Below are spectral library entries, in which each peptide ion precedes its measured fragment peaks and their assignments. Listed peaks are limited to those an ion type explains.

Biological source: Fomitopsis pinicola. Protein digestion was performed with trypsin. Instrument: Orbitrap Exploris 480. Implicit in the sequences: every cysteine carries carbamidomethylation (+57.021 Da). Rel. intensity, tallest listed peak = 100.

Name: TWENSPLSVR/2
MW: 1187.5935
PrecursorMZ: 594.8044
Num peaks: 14
159.092 9 Imm-W
173.129 23 int(LS-CO)
175.120 13 y1
201.124 13 int(LS)
260.139 73 a2
288.134 35 b2
361.216 8 y3
554.331 5 y5-NH3
571.355 32 y5
658.388 18 y6
772.433 52 y7
883.467 10 y8-H2O
884.456 17 y8-NH3
901.473 100 y8
Confidence in the match: 99%